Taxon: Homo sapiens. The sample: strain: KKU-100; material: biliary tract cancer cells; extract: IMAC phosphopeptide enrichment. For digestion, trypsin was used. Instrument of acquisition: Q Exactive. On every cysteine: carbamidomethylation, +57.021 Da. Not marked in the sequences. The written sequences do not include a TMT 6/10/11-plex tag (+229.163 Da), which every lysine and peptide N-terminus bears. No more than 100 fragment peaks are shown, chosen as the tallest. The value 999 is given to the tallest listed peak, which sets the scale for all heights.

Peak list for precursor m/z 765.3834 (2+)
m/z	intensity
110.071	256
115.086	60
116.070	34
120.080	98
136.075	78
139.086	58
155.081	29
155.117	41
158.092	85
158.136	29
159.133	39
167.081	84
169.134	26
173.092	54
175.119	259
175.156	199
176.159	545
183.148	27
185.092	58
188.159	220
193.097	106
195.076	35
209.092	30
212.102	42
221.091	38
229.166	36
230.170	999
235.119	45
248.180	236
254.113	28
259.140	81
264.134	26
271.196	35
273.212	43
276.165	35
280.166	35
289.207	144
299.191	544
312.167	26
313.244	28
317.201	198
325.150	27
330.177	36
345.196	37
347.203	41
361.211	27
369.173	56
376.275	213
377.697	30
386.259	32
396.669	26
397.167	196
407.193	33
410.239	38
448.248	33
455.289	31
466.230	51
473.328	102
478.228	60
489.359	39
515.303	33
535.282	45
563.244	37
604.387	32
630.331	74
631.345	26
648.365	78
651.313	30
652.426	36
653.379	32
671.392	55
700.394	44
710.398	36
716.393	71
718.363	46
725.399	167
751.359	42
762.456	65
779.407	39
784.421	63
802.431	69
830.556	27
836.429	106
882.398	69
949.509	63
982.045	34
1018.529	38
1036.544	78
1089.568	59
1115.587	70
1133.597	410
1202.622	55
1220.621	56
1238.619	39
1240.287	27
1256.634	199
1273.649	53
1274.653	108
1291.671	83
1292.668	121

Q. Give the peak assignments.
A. cleaved tag at 230.17, y11 at 1133.60, y1 at 175.12, b1 at 397.17, y8 at 836.43, y1-NH3 at 158.09, y2-NH3 at 259.14, y10 at 1036.54, y6 at 648.37, precursor-H3PO4²⁺ at 716.39, y11-H2O at 1115.59, b6 at 882.40, y9 at 949.51, b6-H3PO4 at 784.42, a1 at 369.17, a2 at 466.23, y5 at 535.28, b5 at 751.36, y3 at 347.20, y7 at 779.41, y10-H2O at 1018.53, b3-H2O at 563.24, y3-NH3 at 330.18, y2 at 276.17, y4 at 448.25, b5-H3PO4 at 653.38, y6-NH3 at 631.35

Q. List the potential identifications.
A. S(ph)PSLGMLSTATR
ID confidence: 0.99
Other candidates: n/a

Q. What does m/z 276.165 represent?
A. What appears at m/z 276.165 is y2, namely the last 2 residues (TR), charge 1+.

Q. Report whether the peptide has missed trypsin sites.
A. None were missed.

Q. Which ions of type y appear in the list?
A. y1, y2, y3, y4, y5, y6, y7, y8, y9, y10 and y11.

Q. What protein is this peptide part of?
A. Genetic suppressor element 1 (GSE1, Q14687), residues 10 to 21.